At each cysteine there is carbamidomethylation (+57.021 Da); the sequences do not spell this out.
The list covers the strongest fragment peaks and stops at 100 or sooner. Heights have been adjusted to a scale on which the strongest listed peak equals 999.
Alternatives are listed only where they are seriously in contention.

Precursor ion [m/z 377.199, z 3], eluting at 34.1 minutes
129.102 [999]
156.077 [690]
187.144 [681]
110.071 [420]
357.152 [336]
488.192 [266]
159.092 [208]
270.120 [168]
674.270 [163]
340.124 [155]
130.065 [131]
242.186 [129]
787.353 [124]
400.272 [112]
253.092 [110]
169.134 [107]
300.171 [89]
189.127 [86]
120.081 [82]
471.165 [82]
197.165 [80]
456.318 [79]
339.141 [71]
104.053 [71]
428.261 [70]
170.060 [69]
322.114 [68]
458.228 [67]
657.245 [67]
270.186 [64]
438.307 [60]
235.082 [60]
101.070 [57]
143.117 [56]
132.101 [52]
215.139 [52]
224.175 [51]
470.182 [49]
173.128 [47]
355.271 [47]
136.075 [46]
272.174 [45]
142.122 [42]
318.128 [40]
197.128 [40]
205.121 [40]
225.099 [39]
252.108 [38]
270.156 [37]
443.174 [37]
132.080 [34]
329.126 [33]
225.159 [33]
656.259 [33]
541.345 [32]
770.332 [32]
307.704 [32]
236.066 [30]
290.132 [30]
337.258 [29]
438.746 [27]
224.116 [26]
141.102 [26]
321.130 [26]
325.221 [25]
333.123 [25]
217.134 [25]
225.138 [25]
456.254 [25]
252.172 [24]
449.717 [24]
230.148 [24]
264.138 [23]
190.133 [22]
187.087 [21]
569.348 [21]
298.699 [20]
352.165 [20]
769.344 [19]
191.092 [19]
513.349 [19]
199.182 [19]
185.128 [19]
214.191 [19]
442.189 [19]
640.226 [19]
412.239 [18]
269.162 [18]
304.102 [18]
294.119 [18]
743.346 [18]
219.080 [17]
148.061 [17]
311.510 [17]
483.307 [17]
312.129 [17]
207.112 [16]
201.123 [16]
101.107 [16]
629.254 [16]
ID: TIKLWMSNH
Certainty: firm
Competing matches: nothing close
PTMs: none
Theoretical neutral mass: 1128.5750 Da
Explained intensity: 58%
Order not fixed by the main ion series: T1-I2
Fragment ions: 156.077 y1, 270.120 y2, 357.152 y3, 488.192 y4, 674.270 y5, 787.353 y6, 458.228 y7²⁺, 215.139 b2, 456.318 b4, 252.108 y2-H2O, 253.092 y2-NH3, 339.141 y3-H2O, 340.124 y3-NH3, 470.182 y4-H2O, 471.165 y4-NH3, 656.259 y5-H2O, 657.245 y5-NH3, 329.126 y5-NH3²⁺, 769.344 y6-H2O, 770.332 y6-NH3, 449.717 y7-NH3²⁺, 197.128 b2-H2O, 325.221 b3-H2O, 438.307 b4-H2O, 187.144 a2, 214.191 int IK-CO, 219.080 int MS, 242.186 int IK, 272.174 int LW-CO, 290.132 int WM-CO, 300.171 int LW, 318.128 int WM, 333.123 int MSN, 355.271 int IKL, 101.107 Imm-K, 104.053 Imm-M, 110.071 Imm-H, 159.092 Imm-W

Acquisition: Sample conditions: run type: standard. Fragmentation was done with HCD. These are synthetic peptides, not a digest.